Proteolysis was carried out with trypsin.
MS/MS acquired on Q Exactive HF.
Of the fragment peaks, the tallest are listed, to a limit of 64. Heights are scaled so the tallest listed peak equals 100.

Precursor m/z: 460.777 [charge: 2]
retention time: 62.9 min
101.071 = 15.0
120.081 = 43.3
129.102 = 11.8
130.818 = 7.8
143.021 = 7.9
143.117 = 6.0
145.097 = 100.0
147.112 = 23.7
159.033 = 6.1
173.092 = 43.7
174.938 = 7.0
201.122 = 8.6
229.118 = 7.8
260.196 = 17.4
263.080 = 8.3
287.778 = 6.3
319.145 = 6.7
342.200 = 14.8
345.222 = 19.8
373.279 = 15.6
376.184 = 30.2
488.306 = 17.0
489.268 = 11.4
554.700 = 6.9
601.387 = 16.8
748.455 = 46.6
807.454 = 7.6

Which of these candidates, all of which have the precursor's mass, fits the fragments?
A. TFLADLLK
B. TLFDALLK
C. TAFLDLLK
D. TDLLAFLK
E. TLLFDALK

C, which is TAFLDLLK.

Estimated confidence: 0.99
Fragment assignments:
145.10: a2
748.46: y6
173.09: b2
120.08: Imm-F
376.18: int FLD
147.11: y1
260.20: y2
488.31: y4
601.39: y5
373.28: y3
342.20: int LDL
129.10: y1-H2O
489.27: int FLDL
201.12: int LD-CO
229.12: int LD